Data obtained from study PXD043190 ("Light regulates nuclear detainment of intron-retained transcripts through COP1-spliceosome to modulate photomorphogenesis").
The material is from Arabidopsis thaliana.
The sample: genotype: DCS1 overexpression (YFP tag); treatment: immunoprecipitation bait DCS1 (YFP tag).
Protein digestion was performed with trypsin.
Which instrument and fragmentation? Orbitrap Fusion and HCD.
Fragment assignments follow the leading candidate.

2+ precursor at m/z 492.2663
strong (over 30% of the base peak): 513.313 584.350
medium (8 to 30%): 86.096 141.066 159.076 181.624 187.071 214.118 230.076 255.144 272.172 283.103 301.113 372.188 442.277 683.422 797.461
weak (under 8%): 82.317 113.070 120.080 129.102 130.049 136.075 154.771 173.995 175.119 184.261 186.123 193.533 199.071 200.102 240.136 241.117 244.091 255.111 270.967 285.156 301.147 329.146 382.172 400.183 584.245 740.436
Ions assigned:
175.119  y1+
272.172  y2+
442.277  y4+
513.313  y5+
584.350  y6+
683.422  y7+
740.436  y8+
797.461  y9+
187.071  b2+
244.091  b3+
301.113  b4+
400.183  b5+
255.144  y2-NH3+
283.103  b4-H2O+
382.172  b5-H2O+
159.076  a2+
372.188  a5+
200.102  AAG internal
214.118  GGV internal
230.076  DGG internal
285.156  GGVA internal
329.146  DGGV internal
86.096  Imm-L/I
Proposed sequence: ADGGVAAGLPR
Posterior probability: 0.99
Modified residues: none; Calculated monoisotopic mass: 982.5196 Da; Error: -1.6 ppm; Observed mass: 982.518 Da; Peptide ends: one end was not made by the enzyme; Residues the ladder does not order: A1-D2, G8-L9